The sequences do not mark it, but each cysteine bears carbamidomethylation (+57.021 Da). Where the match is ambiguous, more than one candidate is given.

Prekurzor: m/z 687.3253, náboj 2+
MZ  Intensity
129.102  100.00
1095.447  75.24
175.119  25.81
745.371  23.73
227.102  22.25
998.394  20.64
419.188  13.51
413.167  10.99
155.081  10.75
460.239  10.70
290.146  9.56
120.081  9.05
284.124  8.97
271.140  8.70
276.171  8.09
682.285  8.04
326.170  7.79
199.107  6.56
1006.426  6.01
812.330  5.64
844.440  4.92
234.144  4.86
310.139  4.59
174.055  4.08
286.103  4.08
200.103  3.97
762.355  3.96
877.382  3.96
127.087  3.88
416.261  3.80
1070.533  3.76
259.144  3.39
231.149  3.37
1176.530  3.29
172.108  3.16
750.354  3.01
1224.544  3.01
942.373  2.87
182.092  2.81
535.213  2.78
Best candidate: DSTPEVPSTPESK
ID confidence: highly likely
Lower-ranked matches: -
Modified residues: none; Monoisotopic mass: 1372.6358 Da; Share of listed intensity explained: 33%; Bonds covered: 5 of 12; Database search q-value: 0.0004; Residues the ladder does not order: D1-T3, P4-E5, P7-T9, P10-E11, S12-K13
Peak assignments:
129.10	y1-H2O
234.14	y2
286.10	b3-H2O
460.24	y4
745.37	y7
844.44	y8
1070.53	y10

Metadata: The study's record names Spodoptera frugiperda and Trichoplusia ni. Peptides were generated by digestion with trypsin. Note that fragments of known charge are reported as if singly charged.